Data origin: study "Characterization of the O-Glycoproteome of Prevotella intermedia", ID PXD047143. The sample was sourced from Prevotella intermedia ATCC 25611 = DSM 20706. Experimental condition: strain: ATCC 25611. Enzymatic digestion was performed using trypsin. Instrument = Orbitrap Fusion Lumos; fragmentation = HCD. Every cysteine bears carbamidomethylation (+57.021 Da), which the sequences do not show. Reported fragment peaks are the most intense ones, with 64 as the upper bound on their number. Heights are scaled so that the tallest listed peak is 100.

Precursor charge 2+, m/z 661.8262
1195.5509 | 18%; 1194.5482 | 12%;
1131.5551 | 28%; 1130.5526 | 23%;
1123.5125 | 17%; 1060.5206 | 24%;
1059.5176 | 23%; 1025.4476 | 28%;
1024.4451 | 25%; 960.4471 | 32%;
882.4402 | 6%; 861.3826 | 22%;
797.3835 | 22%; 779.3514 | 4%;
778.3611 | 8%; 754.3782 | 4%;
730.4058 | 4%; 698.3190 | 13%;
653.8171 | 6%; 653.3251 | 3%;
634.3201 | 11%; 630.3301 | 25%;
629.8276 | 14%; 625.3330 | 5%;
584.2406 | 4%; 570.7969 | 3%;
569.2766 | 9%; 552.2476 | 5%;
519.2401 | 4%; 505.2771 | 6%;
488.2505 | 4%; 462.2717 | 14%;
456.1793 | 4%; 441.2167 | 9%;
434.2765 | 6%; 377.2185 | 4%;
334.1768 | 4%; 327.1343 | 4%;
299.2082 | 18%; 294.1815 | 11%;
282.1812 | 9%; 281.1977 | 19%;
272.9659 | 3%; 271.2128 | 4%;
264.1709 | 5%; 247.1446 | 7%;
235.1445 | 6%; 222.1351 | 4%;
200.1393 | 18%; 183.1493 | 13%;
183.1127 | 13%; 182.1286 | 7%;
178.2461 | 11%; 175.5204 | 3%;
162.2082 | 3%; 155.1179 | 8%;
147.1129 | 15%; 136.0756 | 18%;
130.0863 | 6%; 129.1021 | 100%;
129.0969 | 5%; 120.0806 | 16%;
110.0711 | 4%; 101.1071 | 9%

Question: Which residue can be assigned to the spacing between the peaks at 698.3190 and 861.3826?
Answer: The residue matching the gap of 163.0636 is tyrosine (Y), residue mass 163.0633.

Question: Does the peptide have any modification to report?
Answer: Yes, record oxidation on M8.

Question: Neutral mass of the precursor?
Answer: It is 1321.638 Da, since (m/z − 1.00728) × 2 gives that value.

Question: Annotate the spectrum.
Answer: a1 101.1071, Imm-F 120.0806, y1-18 129.1021, y1-17 130.0863, Imm-Y 136.0756, y1 147.1129, b2-18 182.1286, b2-17 183.1127, b2 200.1393, a3 271.2128, b3-18 281.1977, b3-17 282.1812, y2 294.1815, b3 299.2082, int(AVY) 334.1768, y3-64 377.2185, a4 434.2765, y3 441.2167, int(YYE) 456.1793, b4 462.2717, y4-64 505.2771, y4-17 552.2476, y4 569.2766, b5 625.3330, precursor-64(2+) 629.8276, y5-64 634.3201, y5 698.3190, b6 754.3782, y6-64 797.3835, y6 861.3826, b7 882.4402, y7-64 960.4471, y7 1024.4451, y7 isotope 1025.4476, y8-64 1059.5176, y8-64 isotope 1060.5206, y8 1123.5125, y9-64 1130.5526, y9-64 isotope 1131.5551, y9 1194.5482, y9 isotope 1195.5509

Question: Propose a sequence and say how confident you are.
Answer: KAVYYEQM(+15.99)FK - 0.99

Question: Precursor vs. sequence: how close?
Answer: Theoretical m/z = 661.8261, thus error = +0.1 ppm.

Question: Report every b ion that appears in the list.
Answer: b2, b3, b4, b5, b6 and b7.